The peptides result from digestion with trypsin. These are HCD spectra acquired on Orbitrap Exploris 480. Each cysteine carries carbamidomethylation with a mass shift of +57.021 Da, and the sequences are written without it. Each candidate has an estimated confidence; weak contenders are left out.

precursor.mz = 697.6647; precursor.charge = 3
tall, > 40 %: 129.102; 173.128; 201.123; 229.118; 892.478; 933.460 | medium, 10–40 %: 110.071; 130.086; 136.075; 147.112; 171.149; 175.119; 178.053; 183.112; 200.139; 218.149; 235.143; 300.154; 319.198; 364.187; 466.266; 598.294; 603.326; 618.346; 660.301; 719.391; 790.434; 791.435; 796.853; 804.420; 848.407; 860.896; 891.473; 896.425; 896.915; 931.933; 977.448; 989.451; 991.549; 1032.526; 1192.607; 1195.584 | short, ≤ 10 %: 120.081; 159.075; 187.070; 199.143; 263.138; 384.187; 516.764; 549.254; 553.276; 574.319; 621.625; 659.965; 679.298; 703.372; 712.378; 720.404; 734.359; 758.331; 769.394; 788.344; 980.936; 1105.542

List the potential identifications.
IDAAKNEEDKENMHFTAK (confidence 0.99)

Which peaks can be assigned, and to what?
- 110.071: imm H
- 120.081: imm F
- 129.102: y1-H2O
- 130.086: y1-NH3
- 147.112: y1
- 200.139: y2-H2O
- 201.123: a2
- 218.149: y2
- 229.118: b2
- 300.154: b3
- 319.198: y3
- 466.266: y4
- 549.254: b10-NH3²⁺
- 553.276: y9²⁺
- 603.326: y5
- 621.625: y16³⁺
- 659.965: y17³⁺
- 660.301: y17³⁺ 13C
- 734.359: y6
- 788.344: y13-NH3²⁺
- 796.853: y13²⁺
- 848.407: y7
- 860.896: y14²⁺
- 896.425: y15²⁺
- 931.933: y16²⁺
- 977.448: y8
- 980.936: y17-NH3²⁺
- 989.451: y17²⁺
- 1105.542: y9
Another precursor seems to contribute: TVYVETEGDKVR (2+, m/z 698.36): y1 175.119, b3 364.187, y6 703.372, y7 804.420, y8 933.460, y9 1032.526